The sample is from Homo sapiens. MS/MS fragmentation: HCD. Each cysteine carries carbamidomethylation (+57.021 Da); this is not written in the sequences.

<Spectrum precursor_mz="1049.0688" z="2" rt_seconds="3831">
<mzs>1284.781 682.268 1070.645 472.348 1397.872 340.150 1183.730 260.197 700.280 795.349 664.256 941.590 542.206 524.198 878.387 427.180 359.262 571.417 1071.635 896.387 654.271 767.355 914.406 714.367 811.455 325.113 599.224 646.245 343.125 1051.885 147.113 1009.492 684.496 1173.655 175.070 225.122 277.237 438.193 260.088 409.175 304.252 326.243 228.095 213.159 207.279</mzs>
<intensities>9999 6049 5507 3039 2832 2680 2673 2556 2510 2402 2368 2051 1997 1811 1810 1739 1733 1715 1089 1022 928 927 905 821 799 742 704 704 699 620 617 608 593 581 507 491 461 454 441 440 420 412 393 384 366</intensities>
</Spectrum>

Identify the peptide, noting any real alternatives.
1) (pyro)-QLDSDGTITIEEQIVLVLK - 99%

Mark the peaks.
1284.781 is y11, 682.268 is b7-H2O, 1070.645 is y9, 472.348 is y4, 1397.872 is y12, 340.150 is b3, 1183.730 is y10, 260.197 is y2, 700.280 is b7, 795.349 is b8-H2O, 941.590 is y8, 542.206 is b5, 524.198 is b5-H2O, 427.180 is b4, 359.262 is y3, 571.417 is y5, 896.387 is b9-H2O, 914.406 is b9, 599.224 is b6, 147.113 is y1, 1009.492 is b10-H2O, 684.496 is y6, 225.122 is b2, 260.088 is internal SDG, 409.175 is b4-H2O, 326.243 is internal IVL, 213.159 is internal IV

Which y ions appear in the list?
y1, y2, y3, y4, y5, y6, y8, y9, y10, y11 and y12.

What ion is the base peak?
m/z 1284.781: y11, the last 11 residues (TIEEQIVLVLK), charge 1+.